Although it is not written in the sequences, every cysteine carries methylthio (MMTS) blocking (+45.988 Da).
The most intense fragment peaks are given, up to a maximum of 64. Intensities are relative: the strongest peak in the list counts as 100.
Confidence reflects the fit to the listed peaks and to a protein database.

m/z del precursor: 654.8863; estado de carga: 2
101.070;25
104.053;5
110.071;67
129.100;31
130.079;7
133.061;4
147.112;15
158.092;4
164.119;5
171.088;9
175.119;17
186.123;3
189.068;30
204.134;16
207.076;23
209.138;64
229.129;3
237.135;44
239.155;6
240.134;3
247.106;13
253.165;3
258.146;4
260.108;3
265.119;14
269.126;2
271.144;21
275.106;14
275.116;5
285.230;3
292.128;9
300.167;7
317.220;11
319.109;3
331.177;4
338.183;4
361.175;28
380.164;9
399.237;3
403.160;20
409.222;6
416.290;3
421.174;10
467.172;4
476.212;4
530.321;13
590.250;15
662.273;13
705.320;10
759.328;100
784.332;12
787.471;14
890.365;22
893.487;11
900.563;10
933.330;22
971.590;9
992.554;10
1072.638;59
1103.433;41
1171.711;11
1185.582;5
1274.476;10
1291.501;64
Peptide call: HVTALSGIGGVLGK, probability 99%
Mods: none
Molecular formula: C58H101N17O17
Calculated monoisotopic mass: 1307.7561 Da
Mass error: +1.5 ppm
Backbone bonds with an ion: 10 of 13
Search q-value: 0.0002
Precursor neutral mass: 1307.758 Da
Ion assignments: y1 +K = 147.112, y2 +G = 204.134, y3 +L = 317.220, y4 +V = 416.290, y6 +GG = 530.321, y9 +SGI = 787.471, y10 +L = 900.563, y11 +A = 971.590, y12 +T = 1072.638, y13 +V = 1171.711, b2 +HV = 237.135, b3 +T = 338.183, b4 +A = 409.222, b10 = 893.487, b11 +V = 992.554, y2-H2O = 186.123, a2 = 209.138, internal LSG-H2O = 240.134, internal LSG = 258.146, imm. H = 110.071

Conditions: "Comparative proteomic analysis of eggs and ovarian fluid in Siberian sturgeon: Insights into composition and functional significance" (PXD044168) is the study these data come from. The sample was taken from Acipenser baerii. Digested with trypsin. Instrument for these spectra: Orbitrap Exploris 480.